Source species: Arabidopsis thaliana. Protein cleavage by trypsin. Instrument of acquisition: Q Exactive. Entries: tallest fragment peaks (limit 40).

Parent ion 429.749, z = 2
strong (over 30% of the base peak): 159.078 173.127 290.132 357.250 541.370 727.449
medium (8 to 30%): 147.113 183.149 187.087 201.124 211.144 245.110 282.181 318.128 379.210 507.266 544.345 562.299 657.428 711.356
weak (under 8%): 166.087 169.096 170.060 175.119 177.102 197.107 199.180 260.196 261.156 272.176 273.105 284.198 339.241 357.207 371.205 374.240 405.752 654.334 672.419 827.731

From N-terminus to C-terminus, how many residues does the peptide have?
Length: 7 residues.

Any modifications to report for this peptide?
Negative.

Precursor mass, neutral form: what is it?
The value is 857.483 Da, the product of (m/z − 1.00728) and 2.

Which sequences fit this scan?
{"MWLAPIK": "very strong, 98%"}

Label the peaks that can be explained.
147.113 = y(1), 169.096 = AP internal, 183.149 = PI-CO internal, 211.144 = PI internal, 260.196 = y(2), 282.181 = LAP internal, 290.132 = a(2), 318.128 = b(2), 339.241 = y(3)-H2O, 357.250 = y(3), 371.205 = WLA internal, 541.370 = y(5), 727.449 = y(6)

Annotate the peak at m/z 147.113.
That's y(1) at m/z 147.113, in other words the last residue (K), charge 1+.

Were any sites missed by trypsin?
No missed cleavages.